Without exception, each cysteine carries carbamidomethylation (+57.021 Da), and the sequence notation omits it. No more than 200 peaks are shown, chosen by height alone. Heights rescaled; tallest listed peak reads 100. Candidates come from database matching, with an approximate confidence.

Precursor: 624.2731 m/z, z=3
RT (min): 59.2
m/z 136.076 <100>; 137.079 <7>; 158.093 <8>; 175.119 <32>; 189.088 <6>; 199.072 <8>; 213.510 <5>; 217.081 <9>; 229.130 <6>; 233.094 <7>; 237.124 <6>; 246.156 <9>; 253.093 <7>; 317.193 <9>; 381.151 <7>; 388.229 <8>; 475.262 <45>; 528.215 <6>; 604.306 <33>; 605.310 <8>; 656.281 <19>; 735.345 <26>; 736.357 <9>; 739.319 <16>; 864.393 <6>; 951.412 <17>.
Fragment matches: y1 +R at 175.119; y2 +A at 246.156; y3 +A at 317.193; y4 +A at 388.229; y5 +S at 475.262; y6 +E at 604.306; y7 +M at 735.345; y8 +E at 864.393; y9 +S at 951.412; b4 at 381.151; b5 +F at 528.215; b7 +GA at 656.281; y1-NH3 at 158.093; y2-NH3 at 229.130; b8-H2O at 739.319; internal SE-CO at 189.088; internal SE-H2O at 199.072; internal SE at 217.081; internal HD at 253.093; Y immonium at 136.076; Y immonium iso1 at 137.079; y6 iso1 at 605.310
Top candidate: AGHDFGATYSEMESAAAR - 0.99
Modifications: none; Molecular formula: C78H115N23O29S; Calculated monoisotopic mass: 1869.7952 Da; Error: +1.2 ppm; Bond coverage: 12 of 17; Residues whose order the peaks leave open: A1-D4, G6-A7, T8-Y9

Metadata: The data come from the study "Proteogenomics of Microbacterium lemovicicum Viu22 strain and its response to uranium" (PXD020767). The sample was obtained from Microbacterium sp. LEw-1055. Experimental condition: strain: Viu22. Protease for the digest: trypsin. The mass spectrometer was Q Exactive HF.